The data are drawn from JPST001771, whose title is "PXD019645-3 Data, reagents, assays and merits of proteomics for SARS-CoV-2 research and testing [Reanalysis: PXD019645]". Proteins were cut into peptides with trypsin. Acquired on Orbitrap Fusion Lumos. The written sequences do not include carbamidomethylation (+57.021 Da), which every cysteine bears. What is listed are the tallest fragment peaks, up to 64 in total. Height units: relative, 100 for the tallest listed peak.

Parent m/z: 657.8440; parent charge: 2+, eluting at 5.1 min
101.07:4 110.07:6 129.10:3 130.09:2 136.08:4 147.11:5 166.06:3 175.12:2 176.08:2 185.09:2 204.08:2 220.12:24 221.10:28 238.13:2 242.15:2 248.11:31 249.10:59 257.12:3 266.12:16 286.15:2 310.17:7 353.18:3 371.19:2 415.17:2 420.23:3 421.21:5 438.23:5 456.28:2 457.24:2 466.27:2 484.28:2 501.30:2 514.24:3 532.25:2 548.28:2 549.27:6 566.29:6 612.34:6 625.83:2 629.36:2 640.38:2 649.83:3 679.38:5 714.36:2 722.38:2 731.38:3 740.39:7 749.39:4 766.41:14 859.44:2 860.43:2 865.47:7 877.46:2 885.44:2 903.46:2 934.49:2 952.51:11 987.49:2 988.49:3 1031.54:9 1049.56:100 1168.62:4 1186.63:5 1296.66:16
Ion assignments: 147.11 y1; 310.17 y2; 438.23 y3; 566.29 y4; 679.38 y5; 766.41 y6; 865.47 y7; 952.51 y8; 1049.56 y9; 1186.63 y10; 266.12 b2; 749.39 b7; 877.46 b8; 129.10 y1-H2O; 130.09 y1-NH3; 421.21 y3-NH3; 548.28 y4-H2O; 549.27 y4-NH3; 934.49 y8-H2O; 1031.54 y9-H2O; 1168.62 y10-H2O; 248.11 b2-H2O; 249.10 b2-NH3; 532.25 b5-NH3; 731.38 b7-H2O; 859.44 b8-H2O; 860.43 b8-NH3; 987.49 b9-H2O; 988.49 b9-NH3; 101.07 a1; 238.13 a2; 185.09 int(PS); 242.15 int(LQ); 257.12 int(QQ); 371.19 int(PSVS); 457.24 int(SLQQ); 484.28 int(PSVSL); 612.34 int(PSVSLQ); 110.07 Imm-H; 136.08 Imm-Y
Candidate sequences:
1. QHPSVSLQQYK - almost certain, 99%
Modified residues: none; Elemental formula: C58H91N17O18; Precursor error: +0.5 ppm; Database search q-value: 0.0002; Observed mass: 1313.673 Da